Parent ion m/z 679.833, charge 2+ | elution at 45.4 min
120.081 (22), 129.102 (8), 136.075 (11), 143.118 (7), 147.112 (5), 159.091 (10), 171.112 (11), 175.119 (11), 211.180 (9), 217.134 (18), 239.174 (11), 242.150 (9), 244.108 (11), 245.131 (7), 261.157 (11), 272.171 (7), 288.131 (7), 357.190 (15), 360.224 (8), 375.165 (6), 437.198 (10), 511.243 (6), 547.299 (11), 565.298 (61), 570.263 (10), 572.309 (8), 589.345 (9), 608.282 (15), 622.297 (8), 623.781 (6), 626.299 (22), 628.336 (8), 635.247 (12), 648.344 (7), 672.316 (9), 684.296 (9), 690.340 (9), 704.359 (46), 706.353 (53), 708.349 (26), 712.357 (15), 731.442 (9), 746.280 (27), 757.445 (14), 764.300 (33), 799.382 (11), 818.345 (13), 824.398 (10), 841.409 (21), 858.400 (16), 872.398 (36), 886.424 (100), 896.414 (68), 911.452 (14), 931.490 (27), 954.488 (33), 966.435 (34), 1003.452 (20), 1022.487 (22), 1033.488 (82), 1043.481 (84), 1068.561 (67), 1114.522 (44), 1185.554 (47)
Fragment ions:
147.112	y1+
565.298	y5+
712.357	y6+
799.382	y7+
886.424	y8+
1033.488	y9+
129.102	y1-H2O+
120.081	imm(F)
Proposed peptide: LDPFSSFPSSFK (90%)
Modifications: none
Calculated monoisotopic mass: 1357.6554 Da
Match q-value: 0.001
Precursor neutral mass: 1357.651 Da
Order not fixed by the main ion series: L1-P3, P8-F11

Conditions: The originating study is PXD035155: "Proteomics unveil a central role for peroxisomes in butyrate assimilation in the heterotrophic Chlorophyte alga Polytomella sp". Derived from Polytomella sp. SAG 198.80. For digestion, trypsin was used. The mass spectrometer was Q Exactive HF.